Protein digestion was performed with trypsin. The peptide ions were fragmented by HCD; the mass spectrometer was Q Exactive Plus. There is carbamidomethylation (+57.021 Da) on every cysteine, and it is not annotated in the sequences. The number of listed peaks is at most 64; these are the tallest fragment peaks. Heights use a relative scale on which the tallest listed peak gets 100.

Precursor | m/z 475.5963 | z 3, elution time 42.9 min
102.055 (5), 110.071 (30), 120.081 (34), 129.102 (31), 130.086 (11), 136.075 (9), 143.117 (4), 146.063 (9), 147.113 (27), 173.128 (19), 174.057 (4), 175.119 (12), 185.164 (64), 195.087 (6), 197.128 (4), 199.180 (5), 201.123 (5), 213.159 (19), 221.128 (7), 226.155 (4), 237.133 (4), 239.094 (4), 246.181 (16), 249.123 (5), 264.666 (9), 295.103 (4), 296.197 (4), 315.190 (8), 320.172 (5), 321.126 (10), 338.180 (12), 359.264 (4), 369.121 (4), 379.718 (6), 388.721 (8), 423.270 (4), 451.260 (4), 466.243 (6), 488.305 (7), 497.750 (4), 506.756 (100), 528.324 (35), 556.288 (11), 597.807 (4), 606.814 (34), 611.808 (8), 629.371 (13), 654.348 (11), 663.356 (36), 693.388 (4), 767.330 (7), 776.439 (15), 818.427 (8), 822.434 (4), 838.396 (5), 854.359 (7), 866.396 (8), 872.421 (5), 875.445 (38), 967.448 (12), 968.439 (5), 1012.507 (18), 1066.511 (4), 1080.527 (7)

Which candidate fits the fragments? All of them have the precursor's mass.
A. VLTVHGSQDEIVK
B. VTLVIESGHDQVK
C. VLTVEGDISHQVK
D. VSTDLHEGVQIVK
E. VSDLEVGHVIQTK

(A)
b and y ions matched: 13 for A, 7 for B, 8 for C, 5 for D and 2 for E.

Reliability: confident, 99%
Peak assignments: 147.113 y_1, 246.181 y_2, 359.264 y_3, 488.305 y_4, 818.427 y_7, 875.445 y_8, 1012.507 y_9, 506.756 y_9^2, 556.288 y_10^2, 606.814 y_11^2, 663.356 y_12^2, 213.159 b_2, 1066.511 b_10, 129.102 y_1-18, 130.086 y_1-17, 497.750 y_9-18^2, 597.807 y_11-18^2, 654.348 y_12-18^2, 296.197 b_3-18, 185.164 a_2, 173.128 internal-TV-28, 195.087 internal-HG, 201.123 internal-TV, 237.133 internal-VH, 320.172 internal-TVH-18, 338.180 internal-TVH, 102.055 imm E, 110.071 imm H